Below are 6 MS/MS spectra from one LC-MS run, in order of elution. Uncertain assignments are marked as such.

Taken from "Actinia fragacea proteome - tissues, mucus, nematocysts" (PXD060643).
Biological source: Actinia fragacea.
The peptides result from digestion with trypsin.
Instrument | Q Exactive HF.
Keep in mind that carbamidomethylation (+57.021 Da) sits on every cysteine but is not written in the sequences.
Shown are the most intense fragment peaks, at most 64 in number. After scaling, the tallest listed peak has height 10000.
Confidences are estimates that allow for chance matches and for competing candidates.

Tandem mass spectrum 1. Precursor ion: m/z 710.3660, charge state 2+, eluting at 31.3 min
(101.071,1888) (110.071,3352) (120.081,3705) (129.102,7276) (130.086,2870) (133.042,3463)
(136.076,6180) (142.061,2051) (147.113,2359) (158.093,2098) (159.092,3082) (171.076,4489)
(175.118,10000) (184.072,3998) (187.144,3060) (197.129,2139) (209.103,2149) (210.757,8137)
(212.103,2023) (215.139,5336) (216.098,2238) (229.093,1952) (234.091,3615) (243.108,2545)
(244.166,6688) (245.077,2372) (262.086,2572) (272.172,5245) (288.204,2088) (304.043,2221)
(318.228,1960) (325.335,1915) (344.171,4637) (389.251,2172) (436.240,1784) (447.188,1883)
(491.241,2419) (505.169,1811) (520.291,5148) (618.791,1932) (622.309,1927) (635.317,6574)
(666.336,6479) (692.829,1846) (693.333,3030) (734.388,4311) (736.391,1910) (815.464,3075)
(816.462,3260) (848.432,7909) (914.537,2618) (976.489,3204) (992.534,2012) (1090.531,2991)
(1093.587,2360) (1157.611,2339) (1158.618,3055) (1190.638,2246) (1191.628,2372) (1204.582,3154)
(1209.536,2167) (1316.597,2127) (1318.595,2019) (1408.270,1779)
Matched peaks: 101.071 immonium Q; 158.093 y(1)-NH3; 175.118 y(1); 187.144 a(2); 197.129 b(2)-H2O; 215.139 b(2); 288.204 y(2); 389.251 y(3); 520.291 y(4); 635.317 y(5); 734.388 y(6); 848.432 y(7); 976.489 y(8); 1090.531 y(9); 1204.582 y(10)
Proposed sequence: ITNNQNVDMTIR selected as M+1
Est. probability: 90%

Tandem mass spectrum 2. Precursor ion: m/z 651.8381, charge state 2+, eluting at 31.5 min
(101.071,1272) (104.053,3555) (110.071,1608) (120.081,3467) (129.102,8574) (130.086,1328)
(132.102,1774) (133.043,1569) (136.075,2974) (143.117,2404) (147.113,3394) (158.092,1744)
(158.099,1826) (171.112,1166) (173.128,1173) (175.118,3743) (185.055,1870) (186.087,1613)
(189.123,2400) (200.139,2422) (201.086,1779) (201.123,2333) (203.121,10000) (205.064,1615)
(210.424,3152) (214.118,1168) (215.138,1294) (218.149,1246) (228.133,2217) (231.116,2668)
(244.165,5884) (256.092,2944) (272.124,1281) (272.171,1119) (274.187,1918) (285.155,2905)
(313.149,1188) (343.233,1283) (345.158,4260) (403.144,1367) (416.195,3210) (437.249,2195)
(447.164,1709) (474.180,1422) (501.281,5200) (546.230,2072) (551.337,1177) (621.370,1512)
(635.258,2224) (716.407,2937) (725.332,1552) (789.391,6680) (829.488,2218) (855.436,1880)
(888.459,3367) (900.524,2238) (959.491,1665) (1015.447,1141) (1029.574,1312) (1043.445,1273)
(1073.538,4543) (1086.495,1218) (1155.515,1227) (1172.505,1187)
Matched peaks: 129.102 y(1)-H2O; 130.086 y(1)-NH3; 147.113 y(1); 185.055 b(2)-H2O; 200.139 y(2)-H2O; 201.123 y(2)-NH3; 218.149 y(2); 256.092 b(3)-H2O; 403.144 b(4); 474.180 b(5); 501.281 y(4); 716.407 y(6); 829.488 y(7); 900.524 y(8); 1029.574 y(9)
Proposed sequence: DSAEALSKPWAK
Est. probability: 99%

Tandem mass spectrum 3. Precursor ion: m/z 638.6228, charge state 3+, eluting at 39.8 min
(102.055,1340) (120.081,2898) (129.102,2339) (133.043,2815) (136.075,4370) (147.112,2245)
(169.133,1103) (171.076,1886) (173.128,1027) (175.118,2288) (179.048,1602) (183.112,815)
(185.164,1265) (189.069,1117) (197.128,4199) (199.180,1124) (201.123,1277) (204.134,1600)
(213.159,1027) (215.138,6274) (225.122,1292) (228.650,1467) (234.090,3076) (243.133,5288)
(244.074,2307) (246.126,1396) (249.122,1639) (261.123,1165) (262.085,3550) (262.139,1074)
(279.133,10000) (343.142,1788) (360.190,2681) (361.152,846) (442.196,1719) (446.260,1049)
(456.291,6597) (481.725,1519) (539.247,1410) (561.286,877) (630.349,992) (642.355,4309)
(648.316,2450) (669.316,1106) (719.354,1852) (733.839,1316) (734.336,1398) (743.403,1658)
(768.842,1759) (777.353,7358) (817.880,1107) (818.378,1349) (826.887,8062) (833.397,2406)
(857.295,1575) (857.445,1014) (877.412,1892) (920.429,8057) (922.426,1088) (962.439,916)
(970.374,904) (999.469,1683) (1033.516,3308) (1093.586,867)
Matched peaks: 102.055 immonium E; 133.043 a(1); 175.118 y(1); 228.650 y(4)++; 234.090 a(2); 244.074 b(2)-H2O; 262.085 b(2); 343.142 b(3)-H2O; 361.152 b(3); 456.291 y(4); 642.355 y(6); 669.316 y(12)++; 733.839 y(13)++; 734.336 y(13)++ 13C; 743.403 y(7); 768.842 y(14)-NH3++; 777.353 y(14)++; 817.880 y(15)-H2O++; 818.378 y(15)-NH3++; 826.887 y(15)++; 857.295 b(7); 857.445 y(8); 877.412 y(16)++; 970.374 b(8)
Proposed sequence: CTVSEEELSNTGEPIAR plus a sodium ion in place of a proton (+21.982 Da), site not determined
Est. probability: 90%

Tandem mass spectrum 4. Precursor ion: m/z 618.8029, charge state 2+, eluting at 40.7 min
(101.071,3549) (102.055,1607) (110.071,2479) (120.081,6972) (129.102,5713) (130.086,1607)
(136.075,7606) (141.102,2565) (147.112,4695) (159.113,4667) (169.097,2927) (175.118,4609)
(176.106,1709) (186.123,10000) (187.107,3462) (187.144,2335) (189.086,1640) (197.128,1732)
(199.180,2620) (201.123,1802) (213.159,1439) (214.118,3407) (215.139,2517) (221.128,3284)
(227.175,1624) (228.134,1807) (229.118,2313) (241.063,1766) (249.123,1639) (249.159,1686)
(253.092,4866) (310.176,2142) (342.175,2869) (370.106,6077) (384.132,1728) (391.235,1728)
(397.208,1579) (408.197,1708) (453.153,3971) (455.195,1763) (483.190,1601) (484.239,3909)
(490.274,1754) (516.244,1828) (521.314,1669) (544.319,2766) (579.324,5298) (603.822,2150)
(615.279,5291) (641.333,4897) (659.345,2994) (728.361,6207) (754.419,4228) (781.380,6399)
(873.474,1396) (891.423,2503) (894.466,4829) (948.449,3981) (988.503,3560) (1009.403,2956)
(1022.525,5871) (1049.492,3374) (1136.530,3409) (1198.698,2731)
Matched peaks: 129.102 y(1)-H2O; 130.086 y(1)-NH3; 136.075 immonium Y; 147.112 y(1); 159.113 a(2); 169.097 b(2)-H2O; 187.107 b(2); 310.176 y(2); 397.208 y(3); 408.197 int. YLM; 484.239 y(4); 516.244 y(9)-H2O++; 615.279 y(5); 728.361 y(6); 891.423 y(7); 948.449 y(8); 1049.492 y(9); 1136.530 y(10)
Proposed sequence: VSTGYLMSSYK selected as M+1
Est. probability: 99%

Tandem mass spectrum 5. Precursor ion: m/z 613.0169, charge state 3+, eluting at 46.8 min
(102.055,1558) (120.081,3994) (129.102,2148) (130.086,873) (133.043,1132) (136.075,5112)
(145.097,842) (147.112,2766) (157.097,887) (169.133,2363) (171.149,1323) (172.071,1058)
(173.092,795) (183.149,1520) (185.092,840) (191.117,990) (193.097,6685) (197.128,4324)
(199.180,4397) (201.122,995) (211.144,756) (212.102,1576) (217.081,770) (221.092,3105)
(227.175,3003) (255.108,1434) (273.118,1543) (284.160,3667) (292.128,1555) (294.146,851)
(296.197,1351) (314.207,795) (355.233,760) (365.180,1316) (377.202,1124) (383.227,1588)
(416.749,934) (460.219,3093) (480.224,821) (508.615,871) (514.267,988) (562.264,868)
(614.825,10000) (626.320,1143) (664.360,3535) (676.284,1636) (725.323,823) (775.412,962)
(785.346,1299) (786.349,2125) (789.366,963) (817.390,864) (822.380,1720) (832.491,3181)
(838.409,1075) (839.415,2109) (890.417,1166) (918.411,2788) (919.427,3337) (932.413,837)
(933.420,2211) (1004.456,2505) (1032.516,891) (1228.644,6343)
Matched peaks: 129.102 y(1)-H2O; 130.086 y(1)-NH3; 133.043 immonium C(cam); 147.112 y(1); 199.180 a(2); 227.175 b(2); 284.160 int. SPV; 296.197 b(3)-H2O; 314.207 b(3); 383.227 int. SPVV; 508.615 y(14)+++; 614.825 y(11)++; 664.360 y(12)++; 1032.516 y(9); 1228.644 y(11)
Proposed sequence: LLSPVVPVSSR(me)PGNCLK
Est. probability: 35%

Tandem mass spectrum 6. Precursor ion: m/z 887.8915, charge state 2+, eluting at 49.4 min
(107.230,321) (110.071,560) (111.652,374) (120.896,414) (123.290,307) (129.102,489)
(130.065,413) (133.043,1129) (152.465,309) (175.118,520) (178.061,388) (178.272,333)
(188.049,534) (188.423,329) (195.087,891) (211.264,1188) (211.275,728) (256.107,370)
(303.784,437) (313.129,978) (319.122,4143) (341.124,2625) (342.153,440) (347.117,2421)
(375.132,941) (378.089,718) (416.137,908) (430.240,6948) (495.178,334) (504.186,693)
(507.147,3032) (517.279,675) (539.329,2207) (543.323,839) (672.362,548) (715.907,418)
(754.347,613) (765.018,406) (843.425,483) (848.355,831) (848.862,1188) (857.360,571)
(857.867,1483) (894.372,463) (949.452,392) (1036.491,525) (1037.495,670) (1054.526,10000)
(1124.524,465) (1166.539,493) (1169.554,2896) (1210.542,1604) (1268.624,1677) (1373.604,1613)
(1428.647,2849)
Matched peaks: 133.043 a(1); 175.118 y(1); 319.122 a(2); 347.117 b(2); 375.132 int. CVD; 430.240 y(4); 507.147 b(3); 672.362 y(6); 843.425 y(8); 1037.495 y(10)-NH3; 1054.526 y(10); 1169.554 y(11); 1268.624 y(12); 1428.647 y(13)
Proposed sequence: CWCVDPNGNE(me)VPGTR
Est. probability: 45%